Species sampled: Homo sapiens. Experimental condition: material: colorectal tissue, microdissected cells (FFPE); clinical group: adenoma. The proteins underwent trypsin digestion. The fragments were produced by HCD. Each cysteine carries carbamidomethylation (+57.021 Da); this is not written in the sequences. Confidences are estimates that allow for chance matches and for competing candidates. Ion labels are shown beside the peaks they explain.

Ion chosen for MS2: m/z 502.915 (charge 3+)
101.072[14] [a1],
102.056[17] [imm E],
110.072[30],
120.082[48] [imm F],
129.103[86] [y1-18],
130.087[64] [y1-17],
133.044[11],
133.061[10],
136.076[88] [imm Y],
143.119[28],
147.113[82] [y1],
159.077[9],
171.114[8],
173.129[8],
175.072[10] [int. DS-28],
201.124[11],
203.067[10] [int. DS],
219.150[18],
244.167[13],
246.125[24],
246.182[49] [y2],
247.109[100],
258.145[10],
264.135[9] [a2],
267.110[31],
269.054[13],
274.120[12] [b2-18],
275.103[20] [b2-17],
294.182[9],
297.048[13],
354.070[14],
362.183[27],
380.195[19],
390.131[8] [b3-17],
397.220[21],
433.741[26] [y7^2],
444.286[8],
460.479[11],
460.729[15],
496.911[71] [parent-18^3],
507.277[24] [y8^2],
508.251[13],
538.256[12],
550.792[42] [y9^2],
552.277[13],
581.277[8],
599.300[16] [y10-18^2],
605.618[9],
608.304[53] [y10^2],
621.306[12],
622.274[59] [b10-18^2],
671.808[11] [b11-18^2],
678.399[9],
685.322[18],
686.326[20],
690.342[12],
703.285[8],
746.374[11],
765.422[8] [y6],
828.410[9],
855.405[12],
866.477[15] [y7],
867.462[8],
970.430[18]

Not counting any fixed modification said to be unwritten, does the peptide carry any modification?
No reportable modification.

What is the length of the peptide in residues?
Residue count: 12.

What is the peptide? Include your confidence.
QYDSFTYRAEVK, 99%

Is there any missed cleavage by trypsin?
No cut occurred after R8, so the count is 1.

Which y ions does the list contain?
y1, y2, y6, y7, y8, y9 and y10.

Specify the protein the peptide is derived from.
Transmembrane emp24 domain-containing protein 3 (TMED3, Q9Y3Q3), residues 84 to 95.